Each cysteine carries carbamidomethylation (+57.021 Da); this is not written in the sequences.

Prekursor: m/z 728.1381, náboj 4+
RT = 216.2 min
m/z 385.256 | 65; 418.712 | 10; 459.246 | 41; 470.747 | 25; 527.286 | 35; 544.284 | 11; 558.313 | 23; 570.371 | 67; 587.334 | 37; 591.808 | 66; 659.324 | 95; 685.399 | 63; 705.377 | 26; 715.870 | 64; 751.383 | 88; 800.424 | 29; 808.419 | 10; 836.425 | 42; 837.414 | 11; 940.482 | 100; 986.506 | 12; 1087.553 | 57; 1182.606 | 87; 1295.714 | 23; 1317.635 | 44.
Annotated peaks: y3 +PIR at 385.256 | y5 +GK at 570.371 | y6 +N(deam) at 685.399 | y7 +D at 800.424 | y8 +W at 986.506 | y9 +T at 1087.553 | y9^2 at 544.284 | y11 +TE at 1317.635 | y11^2 at 659.324 | y12^2 +I at 715.870 | y13^2 +A at 751.383 | b8 at 940.482 | b8^2 at 470.747 | b9^2 +L at 527.286 | b10 +E at 1182.606 | b10^2 at 591.808 | b7-H2O at 808.419
Suggested sequence: IADRIEQNLELLAITETWDN(deam)GKPIR (50%); IADRIEQNLEILAITETWDN(deam)GKPIR (50%)
The sequence fits with Ile and with Leu.
Neutral mass: 2908.523 Da

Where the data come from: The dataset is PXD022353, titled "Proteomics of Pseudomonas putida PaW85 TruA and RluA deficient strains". The sample was taken from Pseudomonas putida KT2440. The sample: strain: PaW85 (KT2440 isogenic); material: whole cells; genotype: truA deletion; medium: M9 glucose + casamino acids; time: mid-log phase. Proteins were cut into peptides with trypsin. Data acquired on LTQ Orbitrap XL.